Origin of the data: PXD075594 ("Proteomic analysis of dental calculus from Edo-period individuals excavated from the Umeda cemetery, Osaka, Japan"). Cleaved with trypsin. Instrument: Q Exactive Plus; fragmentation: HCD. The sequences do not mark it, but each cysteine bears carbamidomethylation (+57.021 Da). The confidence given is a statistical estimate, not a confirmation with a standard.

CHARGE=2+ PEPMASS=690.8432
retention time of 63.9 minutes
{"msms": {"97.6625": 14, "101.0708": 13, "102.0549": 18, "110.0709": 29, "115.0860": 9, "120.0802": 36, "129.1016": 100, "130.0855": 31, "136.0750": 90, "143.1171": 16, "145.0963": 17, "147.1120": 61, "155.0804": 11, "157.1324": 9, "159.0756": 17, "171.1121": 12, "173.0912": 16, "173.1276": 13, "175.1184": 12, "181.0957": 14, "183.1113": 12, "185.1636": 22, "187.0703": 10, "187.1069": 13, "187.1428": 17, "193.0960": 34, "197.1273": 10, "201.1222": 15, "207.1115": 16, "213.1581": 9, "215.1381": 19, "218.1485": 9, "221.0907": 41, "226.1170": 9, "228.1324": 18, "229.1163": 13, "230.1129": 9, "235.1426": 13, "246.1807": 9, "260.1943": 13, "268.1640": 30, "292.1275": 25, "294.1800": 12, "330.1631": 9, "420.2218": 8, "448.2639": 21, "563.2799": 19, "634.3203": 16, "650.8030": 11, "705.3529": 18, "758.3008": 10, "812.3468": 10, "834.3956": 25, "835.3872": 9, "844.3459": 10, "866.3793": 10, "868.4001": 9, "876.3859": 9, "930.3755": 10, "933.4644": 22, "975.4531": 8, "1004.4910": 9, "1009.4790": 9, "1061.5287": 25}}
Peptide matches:
1. GYVGAVEAADAMVK 0.99
PTMs: none; Molecular formula: C60H97N15O20S; Theoretical neutral mass: 1379.6755 Da; Intensity explained: 47%; Bonds covered: 11 of 13; Stretches of unproven order: G1-Y2, A11-M12
Fragment matches: 102.0549 is imm. E; 129.1016 is y1-H2O; 130.0855 is y1-NH3; 136.0750 is imm. Y; 147.1120 is y1; 193.0960 is a2; 221.0907 is b2; 228.1324 is VGA internal; 246.1807 is y2; 448.2639 is y4; 563.2799 is y5; 634.3203 is y6; 705.3529 is y7; 834.3956 is y8; 933.4644 is y9; 1004.4910 is y10; 1061.5287 is y11